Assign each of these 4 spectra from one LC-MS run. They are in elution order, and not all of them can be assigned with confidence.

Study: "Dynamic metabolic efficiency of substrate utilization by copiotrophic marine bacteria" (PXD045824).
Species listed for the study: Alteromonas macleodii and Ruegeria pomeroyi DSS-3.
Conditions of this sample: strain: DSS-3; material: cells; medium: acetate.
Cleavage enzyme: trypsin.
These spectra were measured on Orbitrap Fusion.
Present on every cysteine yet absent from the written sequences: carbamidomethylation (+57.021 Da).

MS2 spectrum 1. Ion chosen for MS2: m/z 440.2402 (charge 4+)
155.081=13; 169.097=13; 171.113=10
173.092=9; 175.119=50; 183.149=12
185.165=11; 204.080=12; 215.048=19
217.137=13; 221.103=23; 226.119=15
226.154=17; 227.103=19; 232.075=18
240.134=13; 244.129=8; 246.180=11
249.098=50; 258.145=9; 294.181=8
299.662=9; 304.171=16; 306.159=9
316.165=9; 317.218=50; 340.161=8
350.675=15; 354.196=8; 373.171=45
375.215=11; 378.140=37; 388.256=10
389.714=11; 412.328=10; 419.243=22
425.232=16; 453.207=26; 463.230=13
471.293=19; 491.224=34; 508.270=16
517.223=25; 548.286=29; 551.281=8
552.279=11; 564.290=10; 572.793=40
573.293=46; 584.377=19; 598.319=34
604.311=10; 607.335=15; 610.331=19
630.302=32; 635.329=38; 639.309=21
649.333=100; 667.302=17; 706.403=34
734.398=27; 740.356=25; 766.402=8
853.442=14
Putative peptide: no confident match

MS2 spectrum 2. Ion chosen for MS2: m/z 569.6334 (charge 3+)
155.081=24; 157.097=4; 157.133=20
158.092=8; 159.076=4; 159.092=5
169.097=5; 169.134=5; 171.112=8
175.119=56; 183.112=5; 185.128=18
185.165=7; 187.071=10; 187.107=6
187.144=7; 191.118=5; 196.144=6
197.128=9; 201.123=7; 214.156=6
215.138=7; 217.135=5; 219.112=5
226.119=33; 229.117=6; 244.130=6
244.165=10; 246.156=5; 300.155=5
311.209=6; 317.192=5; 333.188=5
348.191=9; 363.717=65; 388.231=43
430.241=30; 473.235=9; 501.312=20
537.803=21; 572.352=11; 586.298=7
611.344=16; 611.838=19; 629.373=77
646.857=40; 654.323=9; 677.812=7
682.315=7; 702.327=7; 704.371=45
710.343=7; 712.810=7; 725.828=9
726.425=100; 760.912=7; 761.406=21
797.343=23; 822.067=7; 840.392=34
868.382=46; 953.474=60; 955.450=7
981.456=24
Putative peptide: unknown

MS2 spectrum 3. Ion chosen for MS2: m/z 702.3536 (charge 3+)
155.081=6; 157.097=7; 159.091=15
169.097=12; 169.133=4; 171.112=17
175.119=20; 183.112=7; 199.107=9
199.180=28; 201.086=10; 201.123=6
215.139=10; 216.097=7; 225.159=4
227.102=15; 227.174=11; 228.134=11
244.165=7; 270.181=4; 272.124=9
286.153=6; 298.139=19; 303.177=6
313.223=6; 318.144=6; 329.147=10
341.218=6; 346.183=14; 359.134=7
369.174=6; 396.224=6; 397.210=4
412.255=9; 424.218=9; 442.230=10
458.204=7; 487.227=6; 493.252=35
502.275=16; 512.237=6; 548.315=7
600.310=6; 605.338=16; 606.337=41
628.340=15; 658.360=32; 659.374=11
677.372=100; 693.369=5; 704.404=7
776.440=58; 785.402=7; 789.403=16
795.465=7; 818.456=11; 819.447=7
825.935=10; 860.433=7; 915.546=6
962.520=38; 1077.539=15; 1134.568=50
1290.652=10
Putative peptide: not identified
Some peaks fit a peptide that may have been co-isolated: LGVGDWVALFNGR (2+, m/z 702.37): 171.112 -> b2, 175.119 -> y1, 270.181 -> b3, 346.183 -> y3, 442.230 -> b5, 493.252 -> y4, 606.337 -> y5, 677.372 -> y6, 776.440 -> y7, 962.520 -> y8, 1134.568 -> y10, 1290.652 -> y12

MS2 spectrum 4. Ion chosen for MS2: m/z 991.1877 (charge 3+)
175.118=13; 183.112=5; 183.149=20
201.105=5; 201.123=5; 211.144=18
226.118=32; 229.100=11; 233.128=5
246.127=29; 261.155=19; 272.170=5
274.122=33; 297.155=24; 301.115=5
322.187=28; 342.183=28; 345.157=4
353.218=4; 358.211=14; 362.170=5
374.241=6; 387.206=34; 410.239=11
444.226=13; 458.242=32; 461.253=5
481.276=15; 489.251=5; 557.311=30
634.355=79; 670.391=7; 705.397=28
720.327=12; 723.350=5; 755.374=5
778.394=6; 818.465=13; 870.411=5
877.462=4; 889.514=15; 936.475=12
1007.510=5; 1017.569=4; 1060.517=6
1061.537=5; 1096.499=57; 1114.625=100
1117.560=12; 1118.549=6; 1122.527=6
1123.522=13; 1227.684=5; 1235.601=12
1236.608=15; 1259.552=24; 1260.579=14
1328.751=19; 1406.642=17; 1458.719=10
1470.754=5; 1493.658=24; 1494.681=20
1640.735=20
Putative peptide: unknown
Some peaks fit a peptide that may have been co-isolated: CLIAVLENGQNADGSVTLPQALAPYLGGK (3+, m/z 990.51): 261.155 -> y3, 274.122 -> b2, 374.241 -> y4, 387.206 -> b3, 458.242 -> b4, 557.311 -> b5, 634.355 -> y6, 705.397 -> y7, 889.514 -> y9, 1017.569 -> y10, 1114.625 -> y11, 1328.751 -> y13